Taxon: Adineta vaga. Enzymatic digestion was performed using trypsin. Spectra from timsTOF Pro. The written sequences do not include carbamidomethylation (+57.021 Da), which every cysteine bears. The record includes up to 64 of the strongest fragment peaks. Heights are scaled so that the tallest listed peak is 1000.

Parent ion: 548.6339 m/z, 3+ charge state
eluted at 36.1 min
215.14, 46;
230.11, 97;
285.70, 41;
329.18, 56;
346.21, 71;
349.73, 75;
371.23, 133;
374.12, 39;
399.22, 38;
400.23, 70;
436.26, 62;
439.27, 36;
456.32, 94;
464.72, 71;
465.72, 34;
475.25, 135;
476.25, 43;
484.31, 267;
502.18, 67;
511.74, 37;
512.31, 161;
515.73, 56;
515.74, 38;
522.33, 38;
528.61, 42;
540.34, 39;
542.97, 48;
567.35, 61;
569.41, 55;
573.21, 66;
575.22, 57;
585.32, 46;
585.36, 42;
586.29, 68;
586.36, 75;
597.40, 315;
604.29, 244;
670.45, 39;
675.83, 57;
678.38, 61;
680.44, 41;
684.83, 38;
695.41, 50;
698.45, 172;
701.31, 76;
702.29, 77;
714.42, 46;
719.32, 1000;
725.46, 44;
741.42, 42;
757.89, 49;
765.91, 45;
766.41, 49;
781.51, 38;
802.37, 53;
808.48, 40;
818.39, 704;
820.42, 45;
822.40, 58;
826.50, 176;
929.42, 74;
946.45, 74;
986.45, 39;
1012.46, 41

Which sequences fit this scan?
IKELLTQVDEEQAK (firm, 99%)

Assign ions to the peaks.
230.11 is TQ internal, 329.18 is y3-NH3, 346.21 is y3, 349.73 is b6++, 371.23 is b3, 374.12 is DEE internal, 456.32 is a4, 464.72 is y8-H2O++, 475.25 is y4, 484.31 is b4, 502.18 is DEEQ internal, 515.74 is y9-NH3++, 542.97 is precursor-NH3+++, 585.32 is b10++, 586.29 is y5-H2O, 597.40 is b5, 604.29 is y5, 670.45 is a6, 680.44 is b6-H2O, 698.45 is b6, 701.31 is y6-H2O, 702.29 is y6-NH3, 719.32 is y6, 765.91 is y13++, 766.41 is y13++ isotope, 808.48 is b7-H2O, 818.39 is y7, 826.50 is b7, 929.42 is y8-NH3, 946.45 is y8